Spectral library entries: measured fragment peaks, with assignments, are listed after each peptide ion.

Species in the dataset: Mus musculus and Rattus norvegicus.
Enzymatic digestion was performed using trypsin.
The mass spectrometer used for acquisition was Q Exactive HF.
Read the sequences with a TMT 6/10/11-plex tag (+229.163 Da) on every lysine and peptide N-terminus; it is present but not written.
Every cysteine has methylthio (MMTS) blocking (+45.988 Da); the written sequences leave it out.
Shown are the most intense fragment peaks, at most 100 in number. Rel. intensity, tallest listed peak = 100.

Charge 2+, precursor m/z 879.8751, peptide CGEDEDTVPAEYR
110.07 : 10
115.09 : 13
116.07 : 10
120.90 : 8
136.07 : 25 immonium Y
138.05 : 11
141.10 : 23 int PA-CO
158.09 : 41 y1-NH3
169.10 : 22 int PA
175.12 : 60 y1
186.15 : 11
188.16 : 17
206.09 : 11
210.05 : 11
227.06 : 16 int ED-H2O
230.17 : 100 intact tag
245.07 : 17 int ED
298.14 : 26 int PAE
338.18 : 84 y2
379.17 : 15 b1
618.28 : 21 y5-NH3
635.31 : 45 y5
680.25 : 62 b4
835.42 : 26 y7
924.32 : 71 b6
1125.44 : 21
Probability correct: 99%

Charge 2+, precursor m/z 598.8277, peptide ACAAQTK
110.07 : 8
112.80 : 1
115.09 : 4
116.07 : 1
120.08 : 2
136.08 : 2
143.12 : 1
147.11 : 3
155.12 : 2
158.09 : 3
171.27 : 1
173.15 : 2
175.12 : 16
175.12 : 2
176.16 : 3
182.13 : 2
183.11 : 3
186.15 : 7
188.16 : 12
193.05 : 2
197.13 : 2
200.14 : 2
211.11 : 2
213.09 : 2
221.04 : 4
229.17 : 2
230.17 : 100 intact tag
247.06 : 2
260.09 : 2
272.13 : 2
273.21 : 20 a1
301.21 : 33 b1
306.21 : 2
341.14 : 2
342.15 : 4
344.25 : 2
376.27 : 17 y1
387.20 : 3
422.21 : 11 a2
450.20 : 34 b2
477.32 : 10 y2
493.25 : 11 a3
494.24 : 2
521.24 : 20 b3
558.84 : 3
561.81 : 2
562.31 : 44
568.31 : 7
589.82 : 8 precursor-H2O^2
590.32 : 8 precursor-NH3^2
592.28 : 14 b4
594.94 : 2
605.38 : 4 y3
676.42 : 7 y4
720.34 : 12 b5
747.45 : 10 y5
839.39 : 2
896.45 : 11 y6
899.39 : 3
965.49 : 2
967.49 : 15
1038.52 : 19
1039.52 : 38
1041.54 : 23
1042.53 : 29
Probability correct: 99%

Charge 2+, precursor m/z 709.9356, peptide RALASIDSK
110.07 : 25
112.09 : 3 immonium R-NH3
156.10 : 10
157.13 : 5
159.13 : 4
173.09 : 6
173.13 : 4
173.15 : 9
176.16 : 8
183.27 : 4
186.15 : 6
188.16 : 7
199.11 : 4
229.18 : 4
230.17 : 100 intact tag
284.12 : 8
295.13 : 5
341.25 : 23
344.25 : 50
369.24 : 57
376.27 : 10 y1
386.27 : 38 b1
412.29 : 9
418.54 : 6
429.31 : 7 a2
440.28 : 47 b2-NH3
457.30 : 8 b2
463.30 : 96 y2
525.37 : 16
542.39 : 9 a3
553.36 : 36 b3-NH3
570.39 : 7 b3
578.33 : 8 y3
592.36 : 6
624.40 : 8 b4-NH3
694.93 : 6
700.93 : 26 precursor-H2O^2
701.42 : 97 precursor-NH3^2
778.44 : 8 y5
933.11 : 7
956.57 : 71 b7
1033.60 : 8 y8
1043.59 : 7 b8
1260.74 : 16
1261.75 : 25
1262.74 : 34
1264.75 : 41
Probability correct: 99%

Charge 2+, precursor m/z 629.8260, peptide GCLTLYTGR
110.07 : 3
112.09 : 6 immonium R-NH3
115.09 : 2
116.07 : 5
119.05 : 2
120.08 : 22
120.08 : 2
122.01 : 3
132.06 : 3
136.07 : 30 immonium Y
155.08 : 5
158.09 : 18 y1-NH3
173.09 : 4
173.15 : 3
175.12 : 26 y1
188.16 : 14
197.13 : 4
215.14 : 3
230.16 : 5
230.17 : 100 intact tag
232.14 : 3 y2
237.12 : 3
287.19 : 14 b1
301.24 : 5
316.16 : 6 y3-NH3
329.24 : 5
343.25 : 7
371.13 : 20
376.27 : 22
400.27 : 5
408.19 : 13 a2
436.18 : 17 b2
514.26 : 4
521.27 : 7 a3
549.27 : 13 b3
563.33 : 4
608.67 : 5
632.31 : 5 b4-H2O
650.31 : 12 b4
763.40 : 16 b5
864.79 : 4
926.46 : 6 b6
1100.51 : 5
1101.51 : 16
1104.52 : 7
Probability correct: 99%

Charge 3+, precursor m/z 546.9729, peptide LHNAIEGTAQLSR
110.07 : 49 immonium H
112.09 : 8 immonium R-NH3
113.07 : 5
115.09 : 4
116.07 : 7
120.08 : 9
136.08 : 11
140.07 : 11
141.07 : 9 int GT-H2O
157.13 : 6
158.09 : 17 y1-NH3
159.08 : 5 int GT
168.06 : 6
169.06 : 5 int EG-H2O
173.09 : 5 int TA
173.15 : 5
175.09 : 18
175.12 : 23 y1
176.16 : 7
185.09 : 6
187.07 : 4 int EG
188.16 : 7
197.13 : 5
200.10 : 12 int AQ
201.12 : 4 int LS
203.10 : 29
212.10 : 5
224.10 : 4
226.66 : 41
230.17 : 100 intact tag
231.10 : 25
240.66 : 22 b2^2
245.12 : 4 y2-NH3
247.20 : 6
262.15 : 10 y2
269.12 : 4
270.11 : 9
273.21 : 6
283.68 : 7
288.17 : 4
297.18 : 4
297.68 : 99 b3^2
301.21 : 5
310.69 : 5
315.26 : 23 a1
319.20 : 14
333.20 : 83 b4^2
341.14 : 4
343.25 : 63 b1
344.18 : 5
345.20 : 10
362.20 : 7
367.23 : 13
375.23 : 7 y3
375.74 : 9
376.27 : 25
389.74 : 5 b5^2
422.73 : 9
428.23 : 5
433.17 : 4
433.29 : 22
452.32 : 14 a2
454.26 : 5 b6^2
480.31 : 58 b2
489.36 : 5
492.23 : 7
498.29 : 6
503.29 : 8 y4
520.33 : 5
524.94 : 32
566.36 : 4 a3
574.33 : 7 y5
577.35 : 14
580.23 : 13
584.32 : 10
594.35 : 16 b3
595.35 : 5
637.40 : 4 a4
648.32 : 10
661.40 : 8
665.39 : 19 b4
675.38 : 8 y6
678.39 : 5
679.30 : 14
699.33 : 4
708.35 : 5
708.85 : 6
714.38 : 3 y7-H2O
732.40 : 43 y7
740.42 : 4
741.92 : 5
750.33 : 23
761.40 : 10
778.47 : 5 b5
832.44 : 4
843.43 : 13 y8-H2O
861.44 : 56 y8
863.42 : 19
907.52 : 4 b6
974.52 : 13 y9
Probability correct: 99%